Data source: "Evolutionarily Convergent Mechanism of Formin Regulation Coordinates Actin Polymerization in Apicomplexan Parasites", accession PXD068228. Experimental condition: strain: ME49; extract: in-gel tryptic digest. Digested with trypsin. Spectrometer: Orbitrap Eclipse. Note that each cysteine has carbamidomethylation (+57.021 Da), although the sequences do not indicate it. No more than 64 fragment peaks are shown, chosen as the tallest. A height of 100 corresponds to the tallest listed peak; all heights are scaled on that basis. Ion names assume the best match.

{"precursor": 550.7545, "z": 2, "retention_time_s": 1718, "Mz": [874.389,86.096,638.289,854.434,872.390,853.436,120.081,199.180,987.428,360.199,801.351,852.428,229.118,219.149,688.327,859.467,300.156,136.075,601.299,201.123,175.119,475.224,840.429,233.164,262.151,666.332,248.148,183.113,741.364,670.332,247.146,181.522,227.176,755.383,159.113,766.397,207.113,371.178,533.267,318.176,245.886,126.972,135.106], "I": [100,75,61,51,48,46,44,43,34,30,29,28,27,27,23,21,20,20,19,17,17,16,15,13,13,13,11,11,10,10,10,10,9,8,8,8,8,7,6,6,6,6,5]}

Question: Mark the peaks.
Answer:
mz,ion
86.096,immonium L/I
136.075,immonium Y
175.119,y1
201.123,a2
229.118,b2
300.156,b3
360.199,y3
475.224,y4
638.289,y5
801.351,y6
872.390,y7

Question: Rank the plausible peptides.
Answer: LDAYYDANR
Match confidence: 0.99

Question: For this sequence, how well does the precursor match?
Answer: The calculated m/z is 550.7540, so the error is +0.9 ppm.

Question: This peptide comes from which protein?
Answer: Heat shock protein HSP29 (HSP29, A0A125YQI4), residues 164 to 172.

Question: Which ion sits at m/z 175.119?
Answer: The ion observed at m/z 175.119 is y1. It represents the last residue (R), charge 1+.

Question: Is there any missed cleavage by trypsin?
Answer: No, none.